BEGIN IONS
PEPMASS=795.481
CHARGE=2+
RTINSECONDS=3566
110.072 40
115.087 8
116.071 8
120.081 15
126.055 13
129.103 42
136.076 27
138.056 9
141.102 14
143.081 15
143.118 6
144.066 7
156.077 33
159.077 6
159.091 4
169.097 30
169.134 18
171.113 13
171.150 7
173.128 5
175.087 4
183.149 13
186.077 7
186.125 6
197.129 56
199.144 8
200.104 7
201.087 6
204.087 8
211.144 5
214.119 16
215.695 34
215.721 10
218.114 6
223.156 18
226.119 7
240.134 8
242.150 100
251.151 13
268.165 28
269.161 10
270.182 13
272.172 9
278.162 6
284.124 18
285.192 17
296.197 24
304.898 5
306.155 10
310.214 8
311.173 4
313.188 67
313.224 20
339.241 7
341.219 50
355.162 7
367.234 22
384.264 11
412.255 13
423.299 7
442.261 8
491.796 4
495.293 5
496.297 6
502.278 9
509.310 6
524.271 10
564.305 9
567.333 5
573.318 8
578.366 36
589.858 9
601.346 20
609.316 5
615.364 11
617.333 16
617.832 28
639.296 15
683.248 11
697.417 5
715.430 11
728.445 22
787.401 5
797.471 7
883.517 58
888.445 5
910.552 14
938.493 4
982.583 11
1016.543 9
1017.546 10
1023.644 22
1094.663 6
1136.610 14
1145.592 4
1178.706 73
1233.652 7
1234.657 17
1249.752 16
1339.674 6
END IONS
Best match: AAVVAPVVPAHPVLLH
Certainty: 99%
Mods: none; Calculated mass: 1588.9453 Da; Intensity explained: 44%; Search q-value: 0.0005; From protein: Uncharacterized protein (HERILL_LOCUS7553, A0A7R8UQA6); Neutral mass: 1588.947 Da; Order taken from the database: P9-A10, P12-L14
Peak identities:
110.072: H immonium
115.087: a_2
143.081: b_2
156.077: y_1
242.150: b_3
251.151: y_2-H2O
268.165: int. VAP
269.161: y_2
270.182: int. AVV
296.197: int. PVV
306.155: int. PAH
310.214: int. PVL
313.224: a_4
341.219: b_4
367.234: int. VVAP
412.255: b_5
423.299: int. PVLL
442.261: y_8++
491.796: y_9++
502.278: int. PAHPV
509.310: b_6
578.366: y_5
589.858: y_11++
601.346: int. PVVPAH
615.364: int. PAHPVL
715.430: y_6
883.517: y_8
982.583: y_9
1178.706: y_11
1249.752: y_12

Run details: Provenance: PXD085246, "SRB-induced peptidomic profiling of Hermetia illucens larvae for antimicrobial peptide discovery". Origin (species): Hermetia illucens. Recorded for this sample: material: whole larvae; time: fifth-instar larvae, 24 h after challenge; treatment: untreated control; extract: 8 M urea lysate, ultrafiltration filtrate (peptides). Measurement was carried out with no protease digestion. Spectra were acquired by HCD fragmentation; the instrument was Q Exactive HF-X.